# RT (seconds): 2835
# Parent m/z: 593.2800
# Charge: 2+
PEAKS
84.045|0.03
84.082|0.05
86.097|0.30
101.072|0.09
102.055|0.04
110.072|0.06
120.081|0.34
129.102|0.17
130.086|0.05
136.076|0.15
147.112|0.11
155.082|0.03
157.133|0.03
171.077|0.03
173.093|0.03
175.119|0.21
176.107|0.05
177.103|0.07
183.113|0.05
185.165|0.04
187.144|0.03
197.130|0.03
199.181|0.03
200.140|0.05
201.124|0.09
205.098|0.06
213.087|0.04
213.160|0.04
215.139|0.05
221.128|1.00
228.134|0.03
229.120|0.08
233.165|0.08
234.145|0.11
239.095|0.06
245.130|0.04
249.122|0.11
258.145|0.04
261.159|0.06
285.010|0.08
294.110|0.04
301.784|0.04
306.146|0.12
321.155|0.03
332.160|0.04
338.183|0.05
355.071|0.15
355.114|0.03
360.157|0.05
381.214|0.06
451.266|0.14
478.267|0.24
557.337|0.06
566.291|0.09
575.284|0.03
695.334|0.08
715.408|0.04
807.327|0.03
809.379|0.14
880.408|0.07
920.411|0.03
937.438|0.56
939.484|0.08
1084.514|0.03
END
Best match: TFGANEDIYR
Confidence: 99%
Alternatives: -
Modified residues: none | Matched intensity: 61% | Bond coverage: 9 of 9 | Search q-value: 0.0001 | From protein: FRY like transcription coactivator (Fryl, F8VQ05) | Protein positions: 2806-2815 | Neutral mass: 1184.545 Da | Residues whose order the peaks leave open: none
Annotated peaks:
- 175.119: y1
- 338.183: y2
- 451.266: y3
- 566.291: y4
- 695.334: y5
- 809.379: y6
- 880.408: y7
- 937.438: y8
- 1084.514: y9
- 249.122: b2
- 306.146: b3
- 321.155: y2-NH3
- 920.411: y8-NH3
- 221.128: a2
- 177.103: int(FG-CO)
- 201.124: int(DI-CO)
- 205.098: int(FG)
- 229.120: int(DI)
- 84.045: imm. E-H2O
- 86.097: imm. L/I
- 102.055: imm. E
- 120.081: imm. F
- 136.076: imm. Y

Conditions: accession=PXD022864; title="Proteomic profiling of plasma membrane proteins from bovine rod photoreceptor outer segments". The study's record names Bos taurus and Mus musculus. Recorded for this sample: material: retina serial section; section number: 6. The protease used was trypsin. Data were collected with HCD fragmentation on Q Exactive HF.